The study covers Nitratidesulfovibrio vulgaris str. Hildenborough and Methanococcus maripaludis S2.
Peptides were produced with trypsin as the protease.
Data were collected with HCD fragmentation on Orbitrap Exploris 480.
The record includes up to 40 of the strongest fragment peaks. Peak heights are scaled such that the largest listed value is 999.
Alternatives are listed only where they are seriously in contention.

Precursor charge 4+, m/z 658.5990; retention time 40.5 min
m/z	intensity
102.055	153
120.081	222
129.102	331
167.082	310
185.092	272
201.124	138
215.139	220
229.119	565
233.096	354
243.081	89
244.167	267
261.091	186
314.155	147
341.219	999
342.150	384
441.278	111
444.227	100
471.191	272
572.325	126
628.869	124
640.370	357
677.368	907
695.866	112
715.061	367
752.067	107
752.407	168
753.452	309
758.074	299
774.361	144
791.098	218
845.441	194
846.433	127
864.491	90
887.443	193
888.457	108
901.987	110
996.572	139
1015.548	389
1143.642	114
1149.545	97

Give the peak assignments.
102.055  a1
120.081  Imm-F
129.102  y1-H2O
201.124  int. VE-CO
229.119  int. VE
233.096  a2
243.081  b2-H2O
244.167  y2
261.091  b2
341.219  y3
342.150  b3-H2O
441.278  y8 2+
471.191  b4-H2O
572.325  y10 2+
628.869  y11 2+
640.370  y6
677.368  y17 3+
715.061  y18 3+
753.452  y7
758.074  y19 3+
774.361  int. PMRYPE
791.098  y20 3+
996.572  y9
1015.548  y17 2+
1143.642  y10
1149.545  b9

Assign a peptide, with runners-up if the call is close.
#1 EMVELPMRYPELFDKLGIEPPK | 0.99

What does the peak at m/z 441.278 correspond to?
Ion: y8 2+. m/z: 441.278. Corresponds to the last 8 residues (KLGIEPPK), charge 2+.

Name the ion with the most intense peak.
The ion y3 accounts for m/z 341.219: the last 3 residues (PPK), charge 1+.

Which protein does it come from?
CDC48 cell division cycle protein family member (MMP0176, Q6M0U2, Methanococcus maripaludis), residues 191 to 212.